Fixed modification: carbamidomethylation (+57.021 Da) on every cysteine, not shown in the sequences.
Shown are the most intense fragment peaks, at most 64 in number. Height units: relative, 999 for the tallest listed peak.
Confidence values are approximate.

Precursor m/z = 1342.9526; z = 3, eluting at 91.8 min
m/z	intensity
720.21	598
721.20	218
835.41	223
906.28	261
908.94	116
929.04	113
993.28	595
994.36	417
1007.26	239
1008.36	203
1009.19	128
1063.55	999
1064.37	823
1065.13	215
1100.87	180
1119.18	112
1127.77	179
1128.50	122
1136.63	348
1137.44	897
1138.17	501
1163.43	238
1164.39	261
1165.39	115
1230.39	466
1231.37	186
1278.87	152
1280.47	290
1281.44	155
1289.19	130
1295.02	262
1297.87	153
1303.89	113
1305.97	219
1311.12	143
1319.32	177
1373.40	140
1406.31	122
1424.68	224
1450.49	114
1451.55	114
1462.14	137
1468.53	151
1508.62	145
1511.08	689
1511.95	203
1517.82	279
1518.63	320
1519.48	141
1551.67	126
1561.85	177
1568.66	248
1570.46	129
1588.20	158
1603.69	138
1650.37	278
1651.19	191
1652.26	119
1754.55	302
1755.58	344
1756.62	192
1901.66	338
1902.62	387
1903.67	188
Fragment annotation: 1063.55 (y20++), 1137.44 (y21++), 1511.08 (y28++), 720.21 (y6+), 993.28 (y9+), 1230.39 (y23++), 994.36 (y9+ isotope), 1902.62 (b17+ isotope), 1755.58 (b16+ isotope), 1901.66 (b17+), 1754.55 (b16+), 1517.82 (b28++), 906.28 (y8+ or b8+), 1568.66 (b14+), 1007.26 (b9+), 1163.43 (y11+), 721.20 (y6+ isotope), 1508.62 (b28-H2O++), 1462.14 (y27++), 1289.19 (b23++), 1451.55 (y14+ isotope), 1450.49 (y14+), 929.04 (y17++)
Match: FLGPFSEQTPSYLTGEFPGDYGWDTAGLSADPETFAR
ID confidence: 90%
Runners-up: none in contention
Modified residues: none
Formula: C185H256N42O60
Matched intensity: 50%

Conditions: Digest: trypsin. Fragmentation mode: CID. Fragments were measured at unit resolution, so match them within 0.5 m/z.